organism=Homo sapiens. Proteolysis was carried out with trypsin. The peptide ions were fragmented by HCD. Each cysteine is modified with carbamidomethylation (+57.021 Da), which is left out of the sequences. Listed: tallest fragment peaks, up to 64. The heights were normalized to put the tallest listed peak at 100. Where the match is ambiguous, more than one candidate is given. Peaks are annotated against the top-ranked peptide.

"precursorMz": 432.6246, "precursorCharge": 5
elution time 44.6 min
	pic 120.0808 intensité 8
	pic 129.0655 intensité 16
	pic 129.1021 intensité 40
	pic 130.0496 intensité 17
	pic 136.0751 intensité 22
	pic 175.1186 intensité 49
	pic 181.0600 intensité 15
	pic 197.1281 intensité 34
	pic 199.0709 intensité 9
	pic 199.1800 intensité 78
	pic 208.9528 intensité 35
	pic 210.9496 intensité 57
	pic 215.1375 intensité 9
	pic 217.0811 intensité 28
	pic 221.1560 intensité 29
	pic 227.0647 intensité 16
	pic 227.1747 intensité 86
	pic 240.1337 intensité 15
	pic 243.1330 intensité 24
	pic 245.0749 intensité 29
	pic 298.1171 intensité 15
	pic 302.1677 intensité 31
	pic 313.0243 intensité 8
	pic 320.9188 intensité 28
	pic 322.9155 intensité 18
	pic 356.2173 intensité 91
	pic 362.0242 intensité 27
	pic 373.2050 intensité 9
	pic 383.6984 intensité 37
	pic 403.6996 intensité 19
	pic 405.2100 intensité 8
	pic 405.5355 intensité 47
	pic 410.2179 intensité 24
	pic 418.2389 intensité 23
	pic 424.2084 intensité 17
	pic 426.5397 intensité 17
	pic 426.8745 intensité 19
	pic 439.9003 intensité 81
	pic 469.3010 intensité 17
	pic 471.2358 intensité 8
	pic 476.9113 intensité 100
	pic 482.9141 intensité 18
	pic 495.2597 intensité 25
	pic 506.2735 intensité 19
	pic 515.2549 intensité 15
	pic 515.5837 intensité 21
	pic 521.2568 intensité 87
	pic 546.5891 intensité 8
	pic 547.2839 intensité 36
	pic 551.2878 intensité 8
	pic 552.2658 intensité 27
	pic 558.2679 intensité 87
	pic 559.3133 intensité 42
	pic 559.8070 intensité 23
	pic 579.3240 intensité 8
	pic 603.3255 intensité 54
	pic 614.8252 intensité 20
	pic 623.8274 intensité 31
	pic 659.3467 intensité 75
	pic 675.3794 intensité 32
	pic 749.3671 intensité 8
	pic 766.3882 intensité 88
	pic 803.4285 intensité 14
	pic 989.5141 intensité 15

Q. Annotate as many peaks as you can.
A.
175.1186,y1
418.2389,y3
547.2839,y4
675.3794,y5
803.4285,y6
989.5141,y7
495.2597,y7^2+
559.3133,y8^2+
373.2050,y8^3+
623.8274,y9^2+
659.3467,y10^2+
439.9003,y10^3+
482.9141,y11^3+
521.2568,y12^3+
227.1747,b2
356.2173,b3
469.3010,b4
614.8252,y9-H2O^2+
199.1800,a2
215.1375,int IE-CO
217.0811,int ED-CO
227.0647,int ED-H2O
243.1330,int IE
245.0749,int ED

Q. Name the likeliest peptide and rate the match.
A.
1) IIEIEDEAEKWQKEKDR (prob. 99%)

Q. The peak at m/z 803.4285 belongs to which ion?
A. m/z 803.4285 is due to y6, that is, the last 6 residues (QKEKDR), charge 1+.

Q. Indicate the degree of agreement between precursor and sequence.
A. Theory gives m/z 432.6254; the error is then -1.8 ppm.

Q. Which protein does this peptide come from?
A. Tripartite motif-containing protein 29 (TRIM29, Q14134), residues 282 to 298.